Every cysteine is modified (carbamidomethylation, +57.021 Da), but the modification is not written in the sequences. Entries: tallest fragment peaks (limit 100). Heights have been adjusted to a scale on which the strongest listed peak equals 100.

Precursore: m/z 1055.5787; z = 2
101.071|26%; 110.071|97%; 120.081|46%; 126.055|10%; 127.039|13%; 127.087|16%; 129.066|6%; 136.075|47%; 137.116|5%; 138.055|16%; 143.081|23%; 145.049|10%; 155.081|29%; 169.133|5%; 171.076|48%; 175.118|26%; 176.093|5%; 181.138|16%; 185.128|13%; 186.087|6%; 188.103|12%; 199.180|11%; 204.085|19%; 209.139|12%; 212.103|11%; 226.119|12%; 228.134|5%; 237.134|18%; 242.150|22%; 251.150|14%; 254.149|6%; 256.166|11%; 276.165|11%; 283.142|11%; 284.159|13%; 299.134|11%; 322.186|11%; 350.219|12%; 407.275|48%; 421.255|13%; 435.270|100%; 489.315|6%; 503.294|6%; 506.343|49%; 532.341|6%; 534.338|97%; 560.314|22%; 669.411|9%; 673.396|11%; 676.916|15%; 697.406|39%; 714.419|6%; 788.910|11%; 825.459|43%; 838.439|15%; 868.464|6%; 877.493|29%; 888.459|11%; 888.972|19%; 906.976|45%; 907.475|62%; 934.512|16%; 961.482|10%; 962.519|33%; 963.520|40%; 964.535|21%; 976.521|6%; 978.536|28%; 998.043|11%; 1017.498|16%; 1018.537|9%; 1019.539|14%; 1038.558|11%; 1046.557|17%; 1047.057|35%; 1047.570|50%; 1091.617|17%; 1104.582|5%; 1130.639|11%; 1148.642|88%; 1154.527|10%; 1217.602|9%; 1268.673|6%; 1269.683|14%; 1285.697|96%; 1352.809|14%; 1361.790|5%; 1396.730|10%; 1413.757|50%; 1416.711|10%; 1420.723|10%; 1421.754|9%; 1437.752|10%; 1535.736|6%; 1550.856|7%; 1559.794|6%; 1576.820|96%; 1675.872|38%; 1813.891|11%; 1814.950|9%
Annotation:
- 101.071: immonium Q
- 110.071: immonium H
- 120.081: immonium F
- 136.075: immonium Y
- 175.118: y1
- 185.128: b2
- 186.087: int(GQ)
- 209.139: int(HV-CO)
- 228.134: int(QV)
- 237.134: int(HV)
- 251.150: int(LH)
- 276.165: y2
- 322.186: int(ALH)
- 350.219: int(LHV)
- 407.275: a4
- 421.255: int(ALHV)
- 435.270: b4
- 503.294: y4
- 506.343: a5
- 534.338: b5
- 560.314: y5
- 669.411: a6
- 673.396: y6
- 697.406: b6
- 788.910: y14 2+
- 825.459: b7
- 838.439: y15 2+
- 868.464: b16 2+
- 877.493: y8
- 906.976: y16 2+
- 907.475: y16 2+ iso1
- 962.519: b8
- 963.520: y17 2+
- 978.536: y9
- 1019.539: b9
- 1047.057: precursor-NH3 2+
- 1091.617: y10
- 1130.639: y11-H2O
- 1148.642: y11
- 1268.673: y12-NH3
- 1285.697: y12
- 1396.730: y13-NH3
- 1413.757: y13
- 1420.723: b13-NH3
- 1437.752: b13
- 1550.856: b14
- 1559.794: y14-NH3
- 1576.820: y14
- 1675.872: y15
Peptide: LALHVYQHGLTGFLGQVTR (prob. 99%)
Molecular formula: C97H152N28O25; Precursor mass error: -2.6 ppm; Species: Homo sapiens

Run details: Source species: Homo sapiens. The sample: material: cultured cells; method: SILAC triplex (light, medium, heavy), Q Exactive HCD DDA; mixed cell types: embryonic stem cells, embryonic stem cell-derived MSC, bone marrow-derived MSC; extract: chromatin-bound protein fraction; fraction: 12. Protease: trypsin. Fragmentation | HCD.